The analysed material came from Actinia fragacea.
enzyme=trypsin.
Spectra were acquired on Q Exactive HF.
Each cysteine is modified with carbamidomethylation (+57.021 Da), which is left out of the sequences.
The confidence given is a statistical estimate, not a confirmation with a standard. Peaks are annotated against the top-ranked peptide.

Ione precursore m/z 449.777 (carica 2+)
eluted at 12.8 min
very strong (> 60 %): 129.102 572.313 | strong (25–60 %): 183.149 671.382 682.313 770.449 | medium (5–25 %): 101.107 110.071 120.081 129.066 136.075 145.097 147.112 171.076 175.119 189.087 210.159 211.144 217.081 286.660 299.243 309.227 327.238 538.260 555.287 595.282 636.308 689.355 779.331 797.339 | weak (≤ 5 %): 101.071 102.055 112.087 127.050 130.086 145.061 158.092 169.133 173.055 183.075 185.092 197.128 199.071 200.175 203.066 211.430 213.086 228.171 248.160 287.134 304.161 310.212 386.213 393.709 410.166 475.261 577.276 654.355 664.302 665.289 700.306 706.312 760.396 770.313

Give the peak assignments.
- 175.12: y(1)
- 475.26: y(4)
- 572.31: y(5)
- 286.66: y(5)++
- 671.38: y(6)
- 770.45: y(7)
- 228.17: b(2)
- 327.24: b(3)
- 158.09: y(1)-NH3
- 555.29: y(5)-NH3
- 654.36: y(6)-NH3
- 210.16: b(2)-H2O
- 211.14: b(2)-NH3
- 309.23: b(3)-H2O
- 310.21: b(3)-NH3
- 101.11: a(1)
- 200.18: a(2)
- 299.24: a(3)
- 169.13: internal-VP-CO
- 185.09: internal-PS
- 197.13: internal-VP
- 112.09: immonium R-NH3

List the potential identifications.
KVVPSVNR
Confidence: confident, 99%

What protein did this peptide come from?
Large ribosomal subunit protein uL2 (LOC116300781, A0A6P8IFR2, Actinia tenebrosa), residues 156 to 163.

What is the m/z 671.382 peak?
The peak at m/z 671.382 comes from y(6), that is, the last 6 residues (VPSVNR), charge 1+.

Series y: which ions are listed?
y1, y4, y5, y6 and y7.

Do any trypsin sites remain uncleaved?
Yes, 1: after K1.